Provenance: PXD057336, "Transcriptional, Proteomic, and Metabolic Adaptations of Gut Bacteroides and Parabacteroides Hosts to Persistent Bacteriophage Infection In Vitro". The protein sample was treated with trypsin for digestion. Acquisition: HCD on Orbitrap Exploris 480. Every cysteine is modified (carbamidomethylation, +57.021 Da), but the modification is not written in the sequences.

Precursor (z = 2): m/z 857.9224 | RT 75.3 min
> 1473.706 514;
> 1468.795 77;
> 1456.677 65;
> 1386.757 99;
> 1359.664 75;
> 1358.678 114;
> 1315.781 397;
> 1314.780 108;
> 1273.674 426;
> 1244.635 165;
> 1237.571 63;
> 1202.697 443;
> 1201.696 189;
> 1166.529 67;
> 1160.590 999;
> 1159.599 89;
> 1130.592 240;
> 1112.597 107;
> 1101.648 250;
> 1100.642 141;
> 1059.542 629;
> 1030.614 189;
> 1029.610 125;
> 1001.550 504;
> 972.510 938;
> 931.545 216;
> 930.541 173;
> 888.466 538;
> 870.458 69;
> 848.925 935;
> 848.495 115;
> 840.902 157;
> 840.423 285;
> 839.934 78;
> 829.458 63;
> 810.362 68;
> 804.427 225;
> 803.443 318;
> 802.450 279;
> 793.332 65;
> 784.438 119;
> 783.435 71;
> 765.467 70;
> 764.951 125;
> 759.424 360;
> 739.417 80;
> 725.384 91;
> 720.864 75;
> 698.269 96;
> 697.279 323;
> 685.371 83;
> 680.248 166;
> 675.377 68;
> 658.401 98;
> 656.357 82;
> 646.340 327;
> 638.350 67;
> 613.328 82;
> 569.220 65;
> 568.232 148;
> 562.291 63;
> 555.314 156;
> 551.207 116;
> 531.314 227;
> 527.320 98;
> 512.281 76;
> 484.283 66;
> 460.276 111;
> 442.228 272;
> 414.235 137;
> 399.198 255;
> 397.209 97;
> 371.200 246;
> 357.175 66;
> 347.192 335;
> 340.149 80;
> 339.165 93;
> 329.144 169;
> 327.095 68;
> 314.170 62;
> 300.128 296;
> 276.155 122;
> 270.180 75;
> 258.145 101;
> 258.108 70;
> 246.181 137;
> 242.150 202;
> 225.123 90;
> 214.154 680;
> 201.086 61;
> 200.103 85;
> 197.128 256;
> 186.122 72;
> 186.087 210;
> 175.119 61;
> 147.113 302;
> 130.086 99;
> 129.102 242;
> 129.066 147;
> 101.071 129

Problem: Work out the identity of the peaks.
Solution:
- 147.113: y(1)
- 276.155: y(2)
- 347.192: y(3)
- 460.276: y(4)
- 531.314: y(5)
- 646.340: y(6)
- 759.424: y(7)
- 888.466: y(8)
- 1001.550: y(9)
- 1130.592: y(10)
- 1244.635: y(11)
- 1358.678: y(12)
- 1473.706: y(13)
- 242.150: b(2)
- 357.175: b(3)
- 129.102: y(1)-H2O
- 130.086: y(1)-NH3
- 258.145: y(2)-H2O
- 870.458: y(8)-H2O
- 1456.677: y(13)-NH3
- 225.123: b(2)-NH3
- 339.165: b(3)-H2O
- 340.149: b(3)-NH3
- 568.232: b(5)-NH3
- 697.279: b(6)-NH3
- 810.362: b(7)-NH3
- 1166.529: b(10)-H2O
- 1237.571: b(11)-H2O
- 101.071: a(1)
- 214.154: a(2)
- 848.925: p-H2O^2
- 314.170: int. LAE

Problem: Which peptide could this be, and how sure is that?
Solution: QIDNNELEIDALAEK
Confidence: high
Alternative assignments: none found
Apparently also in the isolation window: AGAELLTSPAELSNVSR [z=2] - b(2) 129.066, y(1) 175.119, b(3) 200.103, b(4) 329.144, b(5) 442.228, b(6) 555.314, y(5) 562.291, b(7) 656.357, y(6) 675.377, y(9) 972.510, y(10) 1059.542, y(11) 1160.590, y(12) 1273.674, y(13) 1386.757